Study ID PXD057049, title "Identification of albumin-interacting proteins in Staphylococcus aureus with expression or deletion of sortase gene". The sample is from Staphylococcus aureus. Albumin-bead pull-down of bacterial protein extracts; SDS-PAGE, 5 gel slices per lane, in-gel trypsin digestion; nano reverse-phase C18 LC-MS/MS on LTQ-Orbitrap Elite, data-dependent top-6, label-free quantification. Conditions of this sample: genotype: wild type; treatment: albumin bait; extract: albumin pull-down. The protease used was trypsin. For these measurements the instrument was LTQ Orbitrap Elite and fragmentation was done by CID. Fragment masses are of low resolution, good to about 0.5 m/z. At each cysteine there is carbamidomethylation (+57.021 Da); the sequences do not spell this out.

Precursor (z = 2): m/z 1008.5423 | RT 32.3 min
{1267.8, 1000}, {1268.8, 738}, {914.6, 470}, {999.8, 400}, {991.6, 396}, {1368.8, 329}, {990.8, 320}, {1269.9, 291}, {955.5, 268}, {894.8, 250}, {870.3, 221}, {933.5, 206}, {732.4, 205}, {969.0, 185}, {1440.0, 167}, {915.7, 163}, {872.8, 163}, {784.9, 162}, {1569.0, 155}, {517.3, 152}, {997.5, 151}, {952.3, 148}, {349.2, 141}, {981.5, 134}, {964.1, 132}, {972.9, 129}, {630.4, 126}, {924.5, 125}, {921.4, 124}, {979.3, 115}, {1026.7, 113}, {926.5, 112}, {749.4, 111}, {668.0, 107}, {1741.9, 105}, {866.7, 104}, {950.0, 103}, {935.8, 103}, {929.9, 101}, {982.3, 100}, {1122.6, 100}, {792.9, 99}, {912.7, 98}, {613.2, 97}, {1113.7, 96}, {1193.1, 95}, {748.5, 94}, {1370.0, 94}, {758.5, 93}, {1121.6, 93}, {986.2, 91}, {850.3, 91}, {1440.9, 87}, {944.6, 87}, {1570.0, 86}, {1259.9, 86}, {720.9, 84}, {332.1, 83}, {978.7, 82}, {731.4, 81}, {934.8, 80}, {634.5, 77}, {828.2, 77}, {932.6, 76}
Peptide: NYAVEATPGNLKQLELQK
Confidence: 0.99
Modifications: none
Molecular formula: C89H146N24O29
Theoretical neutral mass: 2015.0688 Da
Share of listed intensity explained: 42%
Precursor neutral mass: 2015.070 Da
Interpreted peaks:
{1267.8, 1000} = y11, {1268.8, 738} = y11 iso1, {914.6, 470} = n/a, {999.8, 400} = n/a, {991.6, 396} = n/a, {1368.8, 329} = y12, {990.8, 320} = n/a, {1269.9, 291} = n/a, {955.5, 268} = n/a, {894.8, 250} = n/a, {870.3, 221} = y16++, {933.5, 206} = n/a, {732.4, 205} = b7-NH3, {969.0, 185} = n/a, {1440.0, 167} = y13, {915.7, 163} = n/a, {872.8, 163} = n/a, {784.9, 162} = y14++, {1569.0, 155} = y14, {517.3, 152} = y4, {997.5, 151} = n/a, {952.3, 148} = n/a, {349.2, 141} = b3, {981.5, 134} = n/a, {964.1, 132} = n/a, {972.9, 129} = n/a, {630.4, 126} = y5 or b6-H2O, {924.5, 125} = n/a, {921.4, 124} = n/a, {979.3, 115} = n/a, {1026.7, 113} = n/a, {926.5, 112} = n/a, {749.4, 111} = b7, {668.0, 107} = n/a, {1741.9, 105} = b16, {866.7, 104} = n/a, {950.0, 103} = n/a, {935.8, 103} = b17++, {929.9, 101} = n/a, {982.3, 100} = n/a, {1122.6, 100} = n/a, {792.9, 99} = n/a, {912.7, 98} = n/a, {613.2, 97} = n/a, {1113.7, 96} = y9, {1193.1, 95} = n/a, {748.5, 94} = n/a, {1370.0, 94} = y12 iso1, {758.5, 93} = y6, {1121.6, 93} = n/a, {986.2, 91} = n/a, {850.3, 91} = n/a, {1440.9, 87} = y13 iso1, {944.6, 87} = n/a, {1570.0, 86} = y14 iso1, {1259.9, 86} = n/a, {720.9, 84} = n/a, {332.1, 83} = b3-NH3, {978.7, 82} = n/a, {731.4, 81} = b7-H2O, {934.8, 80} = n/a, {634.5, 77} = y11++, {828.2, 77} = b8-H2O, {932.6, 76} = n/a